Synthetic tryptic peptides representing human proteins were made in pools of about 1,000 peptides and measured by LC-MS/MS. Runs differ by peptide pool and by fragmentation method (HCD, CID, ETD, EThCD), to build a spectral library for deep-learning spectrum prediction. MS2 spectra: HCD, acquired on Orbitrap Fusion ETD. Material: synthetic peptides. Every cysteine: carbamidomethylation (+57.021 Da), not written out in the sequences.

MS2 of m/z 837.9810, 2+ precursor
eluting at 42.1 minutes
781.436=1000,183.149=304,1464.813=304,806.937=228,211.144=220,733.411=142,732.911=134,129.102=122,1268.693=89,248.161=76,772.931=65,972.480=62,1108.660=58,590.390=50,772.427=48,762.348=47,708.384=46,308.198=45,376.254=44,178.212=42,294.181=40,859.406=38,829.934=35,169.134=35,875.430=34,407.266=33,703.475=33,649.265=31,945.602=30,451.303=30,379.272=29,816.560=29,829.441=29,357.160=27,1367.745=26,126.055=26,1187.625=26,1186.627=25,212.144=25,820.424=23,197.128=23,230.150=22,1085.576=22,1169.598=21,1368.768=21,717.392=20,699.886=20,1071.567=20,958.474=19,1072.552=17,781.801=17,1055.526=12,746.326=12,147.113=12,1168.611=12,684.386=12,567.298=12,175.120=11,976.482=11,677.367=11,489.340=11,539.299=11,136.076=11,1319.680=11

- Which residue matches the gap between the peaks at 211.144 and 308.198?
  Subtraction gives 97.054, which matches the residue mass of proline (P) (97.053).

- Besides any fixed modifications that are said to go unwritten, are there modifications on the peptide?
  No reportable modification.

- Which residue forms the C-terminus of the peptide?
  Lysine (K)

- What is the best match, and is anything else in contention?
  LPPVCYEIITLKTK
Match confidence: 0.99

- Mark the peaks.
  y1-H2O at 129.102; Y immonium at 136.076; y1 at 147.113; PV-CO internal at 169.134; a2 at 183.149; PV internal at 197.128; b2 at 211.144; b2+i at 212.144; y2-H2O at 230.150; y2 at 248.161; PPV internal at 294.181; b3 at 308.198; PVC internal at 357.160; y3 at 376.254; a4 at 379.272; b4 at 407.266; y4 at 489.340; a5 at 539.299; b5 at 567.298; y5 at 590.390; PVCYE internal at 649.265; y11²⁺ at 684.386; y6 at 703.475; y12²⁺ at 732.911; y12²⁺+i at 733.411; PPVCYE internal at 746.326; PVCYEI internal at 762.348; y13-H2O²⁺ at 772.427; y13-NH3²⁺ at 772.931; y13²⁺ at 781.436; y7 at 816.560; b7 at 859.406; y8 at 945.602; b8 at 972.480; b9 at 1085.576; y9 at 1108.660; b10-H2O at 1168.611; b10 at 1186.627; b10+i at 1187.625; y10 at 1268.693; y11 at 1367.745; y11+i at 1368.768; y12 at 1464.813

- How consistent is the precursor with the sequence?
  Theory gives m/z 837.9786; the error is then +2.9 ppm.

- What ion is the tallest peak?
  Assignment for m/z 781.436: y13²⁺, i.e. the last 13 residues (PPVCYEIITLKTK), charge 2+.

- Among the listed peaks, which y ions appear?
  y1, y2, y3, y4, y5, y6, y7, y8, y9, y10, y11, y12 and y13.

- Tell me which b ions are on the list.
  b2, b3, b4, b5, b7, b8, b9 and b10.